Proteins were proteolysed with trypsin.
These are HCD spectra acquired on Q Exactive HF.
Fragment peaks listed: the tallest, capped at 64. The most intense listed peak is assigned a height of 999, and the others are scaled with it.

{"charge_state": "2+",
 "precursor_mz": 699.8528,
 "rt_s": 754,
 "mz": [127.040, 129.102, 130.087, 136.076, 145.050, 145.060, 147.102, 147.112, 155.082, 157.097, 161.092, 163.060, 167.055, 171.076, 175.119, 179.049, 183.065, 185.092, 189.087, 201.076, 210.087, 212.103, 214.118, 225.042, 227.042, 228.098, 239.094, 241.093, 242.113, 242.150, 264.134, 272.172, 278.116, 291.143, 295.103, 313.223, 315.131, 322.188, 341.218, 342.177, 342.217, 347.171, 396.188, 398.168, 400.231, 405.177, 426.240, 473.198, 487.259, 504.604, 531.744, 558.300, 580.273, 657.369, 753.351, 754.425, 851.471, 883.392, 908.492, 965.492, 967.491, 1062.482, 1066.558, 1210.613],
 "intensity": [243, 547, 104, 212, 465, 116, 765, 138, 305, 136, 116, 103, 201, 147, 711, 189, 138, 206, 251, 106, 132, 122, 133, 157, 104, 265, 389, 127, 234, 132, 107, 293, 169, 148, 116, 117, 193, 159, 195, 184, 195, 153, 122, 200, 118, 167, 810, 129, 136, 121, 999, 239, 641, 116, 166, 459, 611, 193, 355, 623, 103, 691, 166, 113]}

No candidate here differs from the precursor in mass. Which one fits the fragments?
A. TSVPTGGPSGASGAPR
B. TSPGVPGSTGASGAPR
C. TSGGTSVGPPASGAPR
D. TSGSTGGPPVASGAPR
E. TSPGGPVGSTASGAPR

Answer: D

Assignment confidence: 0.99
Annotated peaks: 426.24 is y9²⁺, 175.12 is y1, 851.47 is y9, 754.43 is y8, 908.49 is y10, 272.17 is y2, 228.10 is b3-H2O, 189.09 is b2, 558.30 is y6, 315.13 is b4-H2O, 1066.56 is y12, 171.08 is b2-H2O, 487.26 is y5, 473.20 is b6-H2O, 212.10 is internal GGP, 400.23 is y4, 161.09 is a2, 657.37 is y7, 1210.61 is y14